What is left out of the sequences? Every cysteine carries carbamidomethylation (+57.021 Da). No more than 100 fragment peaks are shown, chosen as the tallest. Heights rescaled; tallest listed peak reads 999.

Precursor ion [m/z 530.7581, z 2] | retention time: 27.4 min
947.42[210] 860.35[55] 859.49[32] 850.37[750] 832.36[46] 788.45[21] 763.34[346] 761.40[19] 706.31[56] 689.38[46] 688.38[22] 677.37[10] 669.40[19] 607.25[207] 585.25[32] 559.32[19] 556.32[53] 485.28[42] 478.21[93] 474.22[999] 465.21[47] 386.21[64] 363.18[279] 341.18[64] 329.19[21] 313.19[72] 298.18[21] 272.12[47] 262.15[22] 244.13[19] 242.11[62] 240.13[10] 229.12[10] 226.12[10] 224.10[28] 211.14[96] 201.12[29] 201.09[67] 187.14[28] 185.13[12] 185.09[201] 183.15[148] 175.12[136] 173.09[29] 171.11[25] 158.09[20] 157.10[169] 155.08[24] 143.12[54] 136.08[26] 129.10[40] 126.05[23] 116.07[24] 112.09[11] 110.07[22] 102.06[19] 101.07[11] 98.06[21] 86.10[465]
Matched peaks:
- 175.12: y1
- 363.18: y3
- 478.21: y4
- 607.25: y5
- 763.34: y7
- 850.37: y8
- 947.42: y9
- 474.22: y9²⁺
- 211.14: b2
- 298.18: b3
- 158.09: y1-NH3
- 832.36: y8-H2O
- 465.21: y9-H2O²⁺
- 183.15: a2
- 129.10: int GV-CO
- 157.10: int GV
- 185.09: int PS
- 201.12: int VE-CO
- 224.10: int PSG-H2O
- 226.12: int SGV-H2O
- 229.12: int VE
- 242.11: int PSG
- 244.13: int SGV
- 341.18: int PSGV
- 585.25: int PSGVED
- 86.10: L/I immonium
- 102.06: E immonium
- 112.09: R-NH3 immonium
Putative peptide: IPSGVEDGMR, almost certain
Mods: none
Precursor mass error: -0.2 ppm
Share of listed intensity explained: 82%
Bond coverage: 7 of 9
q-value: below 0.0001
Residues whose order the peaks leave open: G4-V5, G8-M9

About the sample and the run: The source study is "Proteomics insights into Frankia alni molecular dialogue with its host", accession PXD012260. Sample species: Frankia alni ACN14a. Sample details: strain: ACN14a. Cleaved with trypsin. Spectrometer: Q Exactive.